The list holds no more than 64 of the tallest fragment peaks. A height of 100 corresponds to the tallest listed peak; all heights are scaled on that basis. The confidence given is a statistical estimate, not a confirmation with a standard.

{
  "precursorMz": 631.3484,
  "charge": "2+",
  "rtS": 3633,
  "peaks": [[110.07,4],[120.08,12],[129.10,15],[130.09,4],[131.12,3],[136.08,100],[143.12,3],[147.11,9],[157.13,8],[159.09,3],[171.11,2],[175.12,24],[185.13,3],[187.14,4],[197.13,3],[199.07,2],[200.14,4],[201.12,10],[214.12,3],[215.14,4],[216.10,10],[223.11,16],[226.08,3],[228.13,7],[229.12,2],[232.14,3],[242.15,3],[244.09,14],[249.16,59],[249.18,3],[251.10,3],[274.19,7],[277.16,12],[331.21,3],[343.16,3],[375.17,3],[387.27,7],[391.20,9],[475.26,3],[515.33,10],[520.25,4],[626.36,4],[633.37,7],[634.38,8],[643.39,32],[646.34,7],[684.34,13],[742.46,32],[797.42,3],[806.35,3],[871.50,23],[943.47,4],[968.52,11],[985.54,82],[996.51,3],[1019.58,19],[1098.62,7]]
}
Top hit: YLNEVQQIVR
Confidence: 0.99
Could also be: nothing close
PTMs: none
Chemical formula: C56H92N16O17
Monoisotopic mass: 1260.6826 Da
Mass error: -0.3 ppm
Explained intensity: 73%
Protein: Heat shock 70 kDa protein 17 (A0A3Q7I6P6)
Protein's organism: Solanum lycopersicum
Measured neutral mass: 1260.682 Da
Order not shown by the fragments: none
Labelled peaks:
- y1, 175.12
- y2, 274.19
- y3, 387.27
- y4, 515.33
- y5, 643.39
- y6, 742.46
- y7, 871.50
- y8, 985.54
- y9, 1098.62
- b2, 277.16
- b3, 391.20
- b4, 520.25
- y5-NH3, 626.36
- y8-NH3, 968.52
- a2, 249.16
- int. LN-CO, 200.14
- int. EV-CO, 201.12
- int. NE-CO, 216.10
- int. NE-H2O, 226.08
- int. LN, 228.13
- int. EV, 229.12
- int. QI, 242.15
- int. NE, 244.09
- int. NEV, 343.16
- imm. Y, 136.08

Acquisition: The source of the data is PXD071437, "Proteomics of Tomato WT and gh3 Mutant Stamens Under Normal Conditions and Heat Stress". Material from Solanum lycopersicum was analysed. Recorded for this sample: strain: Micro-Tom; material: stamens from 10 mm floral buds. The digestion used trypsin. The mass spectrometer used for acquisition was Q Exactive.